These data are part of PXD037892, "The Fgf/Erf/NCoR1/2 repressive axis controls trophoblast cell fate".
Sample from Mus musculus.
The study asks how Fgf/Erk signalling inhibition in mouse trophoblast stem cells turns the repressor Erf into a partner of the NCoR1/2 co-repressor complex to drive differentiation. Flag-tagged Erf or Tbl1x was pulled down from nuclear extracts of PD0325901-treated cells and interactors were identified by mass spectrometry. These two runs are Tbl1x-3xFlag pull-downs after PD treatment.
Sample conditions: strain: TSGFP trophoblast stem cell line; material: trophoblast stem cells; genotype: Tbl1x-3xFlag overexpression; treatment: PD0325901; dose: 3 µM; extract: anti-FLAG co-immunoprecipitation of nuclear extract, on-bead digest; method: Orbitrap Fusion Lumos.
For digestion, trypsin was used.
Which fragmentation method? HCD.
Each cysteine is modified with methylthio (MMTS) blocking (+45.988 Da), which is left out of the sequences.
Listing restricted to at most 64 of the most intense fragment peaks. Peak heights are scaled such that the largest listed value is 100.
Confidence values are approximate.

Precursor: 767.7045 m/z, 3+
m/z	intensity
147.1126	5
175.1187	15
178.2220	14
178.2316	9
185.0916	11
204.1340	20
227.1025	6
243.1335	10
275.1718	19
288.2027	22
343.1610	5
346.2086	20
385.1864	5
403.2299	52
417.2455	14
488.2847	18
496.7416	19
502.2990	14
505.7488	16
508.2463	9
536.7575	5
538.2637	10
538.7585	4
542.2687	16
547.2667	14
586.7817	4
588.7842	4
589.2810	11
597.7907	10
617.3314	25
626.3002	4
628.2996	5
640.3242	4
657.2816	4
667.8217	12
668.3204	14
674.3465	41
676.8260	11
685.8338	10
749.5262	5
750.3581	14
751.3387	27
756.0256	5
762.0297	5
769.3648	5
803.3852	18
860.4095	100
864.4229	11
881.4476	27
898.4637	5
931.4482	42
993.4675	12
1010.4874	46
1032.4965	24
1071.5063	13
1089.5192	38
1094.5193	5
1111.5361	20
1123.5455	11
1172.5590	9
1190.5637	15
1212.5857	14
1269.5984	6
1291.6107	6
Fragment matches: 147.1126 -> y1+, 204.1340 -> y2+, 227.1025 -> int. EP, 243.1335 -> int. EL, 275.1718 -> y3+, 343.1610 -> int. EAAA, 346.2086 -> y4+, 417.2455 -> y5+, 488.2847 -> y6+, 496.7416 -> b8-H2O++, 505.7488 -> b8++, 542.2687 -> b4+, 547.2667 -> b9-H2O++, 586.7817 -> y14-H2O++, 597.7907 -> b10-H2O++, 617.3314 -> y7+, 626.3002 -> b11-H2O++, 674.3465 -> y8+, 676.8260 -> b12-H2O++, 685.8338 -> b12++, 750.3581 -> b6-H2O+, 751.3387 -> b6-NH3+, 762.0297 -> precursor-NH3+++, 803.3852 -> y9+, 860.4095 -> y10+, 864.4229 -> b7-NH3+, 881.4476 -> b7+, 931.4482 -> y11+, 993.4675 -> b8-NH3+, 1010.4874 -> b8+, 1032.4965 -> y12+, 1071.5063 -> y13-H2O+, 1089.5192 -> y13+, 1094.5193 -> b9-NH3+, 1111.5361 -> b9+, 1172.5590 -> y14-H2O+, 1190.5637 -> y14+, 1212.5857 -> b10+, 1269.5984 -> b11+, 1291.6107 -> y15+
Candidates:
1. QQREPELETTGTAGEGEAAAAGK	near certain
Modifications: none; Elemental formula: C93H153N29O39; Protein: ATP-dependent RNA helicase DDX51 (Ddx51, Q6P9R1); Residues: 43-65; Taxon: Mus musculus; Observed mass: 2300.092 Da; Order not fixed by the main ion series: Q1-E4, P5-L7